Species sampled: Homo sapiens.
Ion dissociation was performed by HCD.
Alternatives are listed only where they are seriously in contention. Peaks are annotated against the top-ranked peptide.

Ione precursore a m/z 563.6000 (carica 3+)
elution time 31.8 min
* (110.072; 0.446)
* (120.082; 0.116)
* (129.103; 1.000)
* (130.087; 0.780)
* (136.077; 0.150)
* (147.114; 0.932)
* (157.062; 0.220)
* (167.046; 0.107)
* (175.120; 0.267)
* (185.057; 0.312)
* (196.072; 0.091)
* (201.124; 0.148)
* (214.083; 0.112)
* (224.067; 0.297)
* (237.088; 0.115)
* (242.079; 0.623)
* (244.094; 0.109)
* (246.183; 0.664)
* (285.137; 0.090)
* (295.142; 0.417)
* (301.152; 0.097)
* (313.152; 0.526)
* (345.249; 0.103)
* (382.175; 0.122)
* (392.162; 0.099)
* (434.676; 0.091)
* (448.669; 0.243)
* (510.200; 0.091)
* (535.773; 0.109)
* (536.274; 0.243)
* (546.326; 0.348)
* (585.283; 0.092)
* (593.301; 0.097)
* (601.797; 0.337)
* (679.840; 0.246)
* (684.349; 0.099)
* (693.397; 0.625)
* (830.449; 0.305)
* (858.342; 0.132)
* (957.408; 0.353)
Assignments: 110.07 -> imm(H) | 120.08 -> imm(F) | 129.10 -> y1-H2O | 130.09 -> y1-NH3 | 147.11 -> y1 | 244.09 -> int(DQ) | 246.18 -> y2 | 285.14 -> int(HF) | 301.15 -> int(SNV) | 345.25 -> y3 | 510.20 -> int(DQEH) | 535.77 -> y9-NH3²⁺ | 546.33 -> y5 | 601.80 -> y10²⁺ | 679.84 -> y12²⁺ | 693.40 -> y6 | 830.45 -> y7
Best candidate: [+42.0106]-SSNGVDQEHFSNVVK
Reliability: good, 90%
Lower-ranked matches: none in contention
Modifications: acetylation on the N-terminus
Chemical formula: C71H109N21O27
Theoretical neutral mass: 1687.7802 Da
Mass error: -1.2 ppm
Explained intensity: 56%
Source protein: Tropomodulin-3 (TMOD3, Q9NYL9)
Location: 155-169
Protein's organism: Homo sapiens
Measured neutral mass: 1687.778 Da
Stretches of unproven order: S1-N3, G4-V5, D6-E8, S11-N12